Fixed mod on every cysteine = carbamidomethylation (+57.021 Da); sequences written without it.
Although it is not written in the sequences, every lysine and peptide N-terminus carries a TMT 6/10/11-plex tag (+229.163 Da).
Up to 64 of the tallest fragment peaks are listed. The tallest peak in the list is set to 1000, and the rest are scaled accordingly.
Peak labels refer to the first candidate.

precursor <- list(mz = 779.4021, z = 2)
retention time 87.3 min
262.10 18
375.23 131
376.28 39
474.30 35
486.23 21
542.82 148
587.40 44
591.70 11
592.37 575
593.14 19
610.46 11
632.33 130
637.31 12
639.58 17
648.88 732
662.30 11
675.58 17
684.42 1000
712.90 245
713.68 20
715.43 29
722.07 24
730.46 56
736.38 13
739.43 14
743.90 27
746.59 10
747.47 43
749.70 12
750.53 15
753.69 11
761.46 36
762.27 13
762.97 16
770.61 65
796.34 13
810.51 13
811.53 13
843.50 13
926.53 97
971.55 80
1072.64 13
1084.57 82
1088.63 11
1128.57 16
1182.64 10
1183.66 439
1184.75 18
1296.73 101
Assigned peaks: 262.10: y3, 375.23: y4, 376.28: y4 isotope, 474.30: y5, 587.40: y6, 632.33: b4, 715.43: y7, 770.61: p-H2O 2+, 926.53: y10, 971.55: b8, 1084.57: b9, 1183.66: b10, 1184.75: b10 isotope, 1296.73: b11
Proposed peptide: ETGDPGGQLVLAGD
ID confidence: 90%
Other candidates: none
Calculated monoisotopic mass: 1556.7885 Da; Precursor mass error: +0.7 ppm; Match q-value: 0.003; Protein: Helicase MOV-10 (MOV10, Q9HCE1); Protein's organism: Homo sapiens; Cleavage: one end was not made by the enzyme; Order taken from the database: E1-D4, P5-G7, A12-D14

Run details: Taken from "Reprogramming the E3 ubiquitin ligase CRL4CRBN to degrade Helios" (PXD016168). The sample was prepared from Homo sapiens. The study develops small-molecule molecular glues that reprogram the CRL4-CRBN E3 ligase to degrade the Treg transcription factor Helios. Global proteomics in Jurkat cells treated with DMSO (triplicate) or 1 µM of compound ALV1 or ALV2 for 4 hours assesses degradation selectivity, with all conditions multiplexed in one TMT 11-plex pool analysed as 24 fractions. The sample: run type: fraction series; strain: Jurkat; material: cells; health: T-cell acute lymphoblastic leukemia cell line; time: 4 hours; tmt channels: vehicle (DMSO) x3, ALV1 1 µM, ALV2 1 µM; fraction: 8. Protein digestion was performed with trypsin. Fragmentation was carried out by CID, with Orbitrap Fusion Lumos as the instrument. Low-resolution MS/MS; allow 0.5 m/z on fragment masses.